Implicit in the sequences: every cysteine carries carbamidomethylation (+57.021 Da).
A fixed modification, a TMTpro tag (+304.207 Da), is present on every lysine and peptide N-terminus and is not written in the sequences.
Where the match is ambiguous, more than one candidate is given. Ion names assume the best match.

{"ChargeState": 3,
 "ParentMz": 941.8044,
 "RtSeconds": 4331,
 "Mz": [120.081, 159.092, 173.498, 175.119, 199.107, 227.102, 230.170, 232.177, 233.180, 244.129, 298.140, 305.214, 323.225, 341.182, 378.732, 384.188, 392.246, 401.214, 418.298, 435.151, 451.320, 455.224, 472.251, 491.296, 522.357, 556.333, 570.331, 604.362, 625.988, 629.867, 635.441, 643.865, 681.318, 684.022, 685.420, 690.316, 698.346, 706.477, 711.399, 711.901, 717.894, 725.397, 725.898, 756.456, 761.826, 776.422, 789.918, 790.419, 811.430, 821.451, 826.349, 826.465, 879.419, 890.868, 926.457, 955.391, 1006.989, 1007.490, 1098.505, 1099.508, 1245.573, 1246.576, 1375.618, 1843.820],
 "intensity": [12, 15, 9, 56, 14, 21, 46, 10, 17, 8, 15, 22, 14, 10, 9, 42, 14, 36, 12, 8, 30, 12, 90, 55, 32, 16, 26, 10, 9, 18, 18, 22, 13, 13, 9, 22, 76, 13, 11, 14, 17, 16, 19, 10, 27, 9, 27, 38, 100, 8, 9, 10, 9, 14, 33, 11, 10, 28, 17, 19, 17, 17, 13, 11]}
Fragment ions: 175.119 (y1) | 401.214 (y3) | 472.251 (y4) | 698.346 (y6) | 811.430 (y7) | 926.457 (y8) | 1098.505 (y10) | 1245.573 (y11) | 491.296 (b3^2) | 570.331 (b5^2) | 643.865 (b6^2) | 725.397 (b7^2) | 789.918 (b8^2) | 1006.989 (b12^2) | 384.188 (y3-17) | 455.224 (y4-17) | 681.318 (y6-17) | 199.107 (internal PE-28) | 227.102 (internal PE) | 298.140 (internal PEA) | 435.151 (internal FGDD) | 120.081 (Imm-F) | 305.214 (intact tag) | 725.898 (b7^2 isotope) | 790.419 (b8^2 isotope) | 1099.508 (y10 isotope) | 1246.576 (y11 isotope)
Match: KEDGTFYEFGDDIPEAPER [very strong, 99%]
Calculated mass: 2822.3896 Da | Mass error: +0.6 ppm | Explained intensity: 60% | Backbone bonds with an ion: 12 of 18 | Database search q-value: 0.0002 | Stretches of unproven order: K1-D3, G4-T5, G10-D11, P14-E15, P17-E18

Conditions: Organism: Rattus norvegicus. Conditions of this sample: material: whole brain. The peptides come from proteins digested with trypsin. MS instrument: Orbitrap Fusion | fragmentation: HCD.